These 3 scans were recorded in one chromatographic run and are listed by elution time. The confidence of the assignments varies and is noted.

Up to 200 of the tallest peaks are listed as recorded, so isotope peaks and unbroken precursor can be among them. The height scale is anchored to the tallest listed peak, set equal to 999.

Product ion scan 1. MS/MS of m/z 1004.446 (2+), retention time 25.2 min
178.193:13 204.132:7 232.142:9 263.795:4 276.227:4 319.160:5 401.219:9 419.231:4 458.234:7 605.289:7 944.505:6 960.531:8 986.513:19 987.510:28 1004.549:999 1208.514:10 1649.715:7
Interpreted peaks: y2 at 204.132 | y3 at 319.160 | y6 at 605.289 | y12 at 1208.514 | y16 at 1649.715
Leading candidate: KTEPSAWSQDTGDANTN(deam)GK (0.70); KTEPSAWSQDTGDAN(deam)TNGK (0.20)
Organism: Homo sapiens

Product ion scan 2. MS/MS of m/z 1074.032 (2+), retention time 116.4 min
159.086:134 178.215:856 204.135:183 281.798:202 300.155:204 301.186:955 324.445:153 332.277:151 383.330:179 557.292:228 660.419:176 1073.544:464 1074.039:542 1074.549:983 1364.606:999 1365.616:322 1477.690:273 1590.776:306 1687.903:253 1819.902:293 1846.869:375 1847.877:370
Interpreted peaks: y2 at 204.135 | int(LGE) at 300.155 | y3 at 301.186 | b6 at 557.292 | parent++ at 1074.039 | parent++ isotope at 1074.549 | y13 at 1364.606 | y13 isotope at 1365.616 | y14 at 1477.690 | y15 at 1590.776 | b18 at 1846.869 | b18 isotope at 1847.877
Leading candidate: SGLGELILPENEPGSSIMPGK with a sodium ion in place of a proton (+21.982 Da) (unlocalised) (0.40); something unlisted (0.60)

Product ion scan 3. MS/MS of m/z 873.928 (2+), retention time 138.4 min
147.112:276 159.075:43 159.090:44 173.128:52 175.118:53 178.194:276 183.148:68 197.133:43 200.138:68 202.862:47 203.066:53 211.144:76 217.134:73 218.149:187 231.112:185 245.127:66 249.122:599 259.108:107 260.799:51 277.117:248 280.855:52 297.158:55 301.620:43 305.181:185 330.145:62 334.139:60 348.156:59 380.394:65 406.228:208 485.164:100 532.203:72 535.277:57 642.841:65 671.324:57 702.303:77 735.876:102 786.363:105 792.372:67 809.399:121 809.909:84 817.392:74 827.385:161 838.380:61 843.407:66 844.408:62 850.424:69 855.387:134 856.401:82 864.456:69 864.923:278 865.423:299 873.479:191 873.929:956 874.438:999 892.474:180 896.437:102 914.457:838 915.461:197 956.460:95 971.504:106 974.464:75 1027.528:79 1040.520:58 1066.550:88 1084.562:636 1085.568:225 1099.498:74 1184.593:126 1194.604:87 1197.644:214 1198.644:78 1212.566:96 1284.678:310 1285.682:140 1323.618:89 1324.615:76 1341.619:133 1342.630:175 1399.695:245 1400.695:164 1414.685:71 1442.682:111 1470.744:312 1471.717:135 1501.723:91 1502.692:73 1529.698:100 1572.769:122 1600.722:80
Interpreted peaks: none
Leading candidate: unidentified

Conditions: Taxon: Homo sapiens. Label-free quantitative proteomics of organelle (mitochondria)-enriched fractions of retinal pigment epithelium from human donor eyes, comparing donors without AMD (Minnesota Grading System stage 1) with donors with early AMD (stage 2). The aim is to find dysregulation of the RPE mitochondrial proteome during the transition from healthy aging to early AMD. Experimental condition: material: retinal pigment epithelium, organelle-enriched fraction; clinical group: early AMD (Minnesota Grading System stage 2). For digestion, trypsin was used. The data come from Orbitrap Fusion Lumos.